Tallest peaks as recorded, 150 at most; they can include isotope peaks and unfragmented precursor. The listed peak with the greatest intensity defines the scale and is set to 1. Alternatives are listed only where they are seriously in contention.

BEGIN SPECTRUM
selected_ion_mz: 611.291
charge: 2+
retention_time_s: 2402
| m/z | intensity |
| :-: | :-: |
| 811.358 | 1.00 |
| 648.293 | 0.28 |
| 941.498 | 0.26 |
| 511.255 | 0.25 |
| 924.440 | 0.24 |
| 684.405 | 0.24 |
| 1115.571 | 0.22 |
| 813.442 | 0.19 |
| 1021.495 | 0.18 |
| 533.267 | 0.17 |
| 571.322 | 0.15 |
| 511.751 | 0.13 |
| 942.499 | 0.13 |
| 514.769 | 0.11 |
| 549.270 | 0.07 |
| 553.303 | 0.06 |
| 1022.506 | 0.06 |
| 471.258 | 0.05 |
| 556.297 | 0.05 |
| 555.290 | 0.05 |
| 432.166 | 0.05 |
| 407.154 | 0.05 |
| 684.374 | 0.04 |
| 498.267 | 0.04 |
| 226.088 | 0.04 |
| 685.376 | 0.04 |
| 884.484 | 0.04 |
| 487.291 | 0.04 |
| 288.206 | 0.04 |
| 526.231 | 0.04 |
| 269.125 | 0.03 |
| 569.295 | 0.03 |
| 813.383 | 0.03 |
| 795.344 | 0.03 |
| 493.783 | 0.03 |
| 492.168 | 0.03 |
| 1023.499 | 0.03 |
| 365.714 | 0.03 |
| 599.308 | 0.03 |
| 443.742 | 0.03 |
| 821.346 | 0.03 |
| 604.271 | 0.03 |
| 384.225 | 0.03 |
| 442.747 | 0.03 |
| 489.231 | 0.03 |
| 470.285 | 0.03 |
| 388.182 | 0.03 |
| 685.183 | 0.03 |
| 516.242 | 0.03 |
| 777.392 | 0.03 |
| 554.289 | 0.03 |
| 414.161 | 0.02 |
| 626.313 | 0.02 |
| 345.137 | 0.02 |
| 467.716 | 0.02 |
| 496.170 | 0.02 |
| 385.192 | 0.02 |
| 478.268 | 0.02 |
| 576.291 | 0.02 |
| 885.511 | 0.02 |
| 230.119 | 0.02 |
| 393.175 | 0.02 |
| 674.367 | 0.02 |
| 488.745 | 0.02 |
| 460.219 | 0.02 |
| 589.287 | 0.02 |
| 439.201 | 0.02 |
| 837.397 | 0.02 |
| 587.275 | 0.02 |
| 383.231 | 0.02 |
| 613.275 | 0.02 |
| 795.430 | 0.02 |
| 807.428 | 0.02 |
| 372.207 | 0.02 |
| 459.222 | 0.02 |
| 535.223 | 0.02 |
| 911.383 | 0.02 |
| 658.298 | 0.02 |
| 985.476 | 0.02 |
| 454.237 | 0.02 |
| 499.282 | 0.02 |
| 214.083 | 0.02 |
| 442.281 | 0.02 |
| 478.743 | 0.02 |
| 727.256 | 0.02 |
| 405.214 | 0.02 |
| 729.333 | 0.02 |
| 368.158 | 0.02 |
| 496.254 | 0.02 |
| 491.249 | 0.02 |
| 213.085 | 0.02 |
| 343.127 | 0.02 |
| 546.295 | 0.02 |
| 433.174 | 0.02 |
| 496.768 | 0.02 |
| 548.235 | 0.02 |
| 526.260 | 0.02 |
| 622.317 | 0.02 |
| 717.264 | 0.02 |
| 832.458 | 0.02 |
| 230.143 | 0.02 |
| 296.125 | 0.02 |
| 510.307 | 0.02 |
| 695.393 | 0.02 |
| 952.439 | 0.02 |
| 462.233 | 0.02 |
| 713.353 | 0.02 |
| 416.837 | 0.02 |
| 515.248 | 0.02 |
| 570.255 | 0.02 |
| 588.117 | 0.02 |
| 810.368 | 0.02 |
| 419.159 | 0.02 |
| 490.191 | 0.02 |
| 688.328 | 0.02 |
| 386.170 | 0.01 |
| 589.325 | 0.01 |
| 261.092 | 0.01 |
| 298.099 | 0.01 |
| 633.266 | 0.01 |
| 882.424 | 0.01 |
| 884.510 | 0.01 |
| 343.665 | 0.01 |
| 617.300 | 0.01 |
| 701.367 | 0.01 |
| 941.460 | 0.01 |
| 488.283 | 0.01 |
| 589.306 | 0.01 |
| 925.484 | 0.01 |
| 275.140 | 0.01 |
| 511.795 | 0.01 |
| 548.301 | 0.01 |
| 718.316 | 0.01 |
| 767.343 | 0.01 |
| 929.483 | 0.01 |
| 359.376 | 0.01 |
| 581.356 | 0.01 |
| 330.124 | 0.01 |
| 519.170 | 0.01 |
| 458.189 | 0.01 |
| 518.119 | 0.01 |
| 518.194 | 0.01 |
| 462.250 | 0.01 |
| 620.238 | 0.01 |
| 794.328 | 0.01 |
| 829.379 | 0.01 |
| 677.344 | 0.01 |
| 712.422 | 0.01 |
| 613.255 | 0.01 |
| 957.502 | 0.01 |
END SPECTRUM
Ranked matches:
1) AEPIYDQTER	99%
Chemical formula: C52H80N14O20 | Theoretical neutral mass: 1220.5673 Da | Cleavages seen: 6 of 9 | Taxon: Schizosaccharomyces pombe | Measured neutral mass: 1220.567 Da | Stretches of unproven order: A1-E2, T8-R10
Ions assigned:
345.137  internal DQT
388.182  y3-NH3
405.214  y3
407.154  internal YDQ
489.231  internal PIYD
511.255  y8(2+)
511.751  y8(2+) isotope
516.242  y4-NH3
533.267  y4
648.293  y5
794.328  y6-NH3
811.358  y6
924.440  y7
1021.495  y8
1022.506  y8 isotope

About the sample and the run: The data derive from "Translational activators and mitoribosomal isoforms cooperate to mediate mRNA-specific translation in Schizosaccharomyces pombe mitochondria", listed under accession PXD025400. The sample originates from Schizosaccharomyces pombe 927. Digestion of the proteins employed trypsin. Instrument = timsTOF Pro.